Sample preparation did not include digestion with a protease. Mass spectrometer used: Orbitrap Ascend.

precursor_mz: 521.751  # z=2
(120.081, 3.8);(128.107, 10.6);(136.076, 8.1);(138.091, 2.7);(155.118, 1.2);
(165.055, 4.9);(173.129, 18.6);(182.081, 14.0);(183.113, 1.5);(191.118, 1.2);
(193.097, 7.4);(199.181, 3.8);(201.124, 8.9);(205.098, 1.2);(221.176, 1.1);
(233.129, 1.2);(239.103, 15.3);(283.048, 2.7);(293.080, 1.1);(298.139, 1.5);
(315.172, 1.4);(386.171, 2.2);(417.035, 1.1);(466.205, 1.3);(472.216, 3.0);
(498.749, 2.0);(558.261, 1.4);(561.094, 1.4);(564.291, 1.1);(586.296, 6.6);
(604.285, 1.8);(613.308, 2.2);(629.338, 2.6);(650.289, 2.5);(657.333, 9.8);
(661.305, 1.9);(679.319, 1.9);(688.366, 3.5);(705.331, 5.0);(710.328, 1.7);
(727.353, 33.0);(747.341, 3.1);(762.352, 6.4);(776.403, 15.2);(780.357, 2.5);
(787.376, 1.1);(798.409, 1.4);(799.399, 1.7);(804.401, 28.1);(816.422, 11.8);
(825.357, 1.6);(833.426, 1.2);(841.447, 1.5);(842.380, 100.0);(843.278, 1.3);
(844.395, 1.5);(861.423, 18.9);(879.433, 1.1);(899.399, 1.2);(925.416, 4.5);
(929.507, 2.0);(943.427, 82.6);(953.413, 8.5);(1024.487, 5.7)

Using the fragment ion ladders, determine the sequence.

The precursor's neutral mass is 1041.487 Da, given m/z 521.751 and charge 2+.

y ladder, starting at 19.018 for water plus a proton, read from the C-terminus:
y1 182.081: +163.063 = Y
y2 239.103: +57.022 = G
y3 386.171: +147.068 = F
y5 613.308: +227.137 = perhaps A + R, or L/I + N, or Q + V (order unknown)
y6 727.353: +114.045 = N
y7 842.380: +115.027 = D
y8 943.427: +101.047 = T
From the last y ion to the intact peptide (MH+): 99.07 = V

b-ion series, N-terminus onward, starting at 1.007 (a proton):
b2 201.124: +200.117 = perhaps L/I + S, or T + V (order unknown)
b? 586.296: +385.172 = a stretch that the mass alone does not identify
b? 657.333: +71.037 = A
b? 804.401: +147.068 = F
b? 861.423: +57.022 = G
How far from the last b ion to MH+ minus water? 163.06 = Y

Across the two ladders, b 586.296 to the complement of y 613.308: 156.10 = R

Sequence matched: VTDNRAFGY (theoretical mass 1041.488 Da).

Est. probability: 99%
Fragment matches:
- y1, 182.08
- y2, 239.10
- y3, 386.17
- y5, 613.31
- y6, 727.35
- y7, 842.38
- y8, 943.43
- y8++, 472.22
- b2, 201.12
- b5, 586.30
- b6, 657.33
- b7, 804.40
- b8, 861.42
- y6-NH3, 710.33
- y7-NH3, 825.36
- y8-H2O, 925.42
- b2-H2O, 183.11
- b3-H2O, 298.14
- b7-NH3, 787.38
- b8-NH3, 844.40
- a2, 173.13
- a6, 629.34
- a7, 776.40
- a8, 833.43
- internal FG, 205.10
- immonium F, 120.08
- immonium Y, 136.08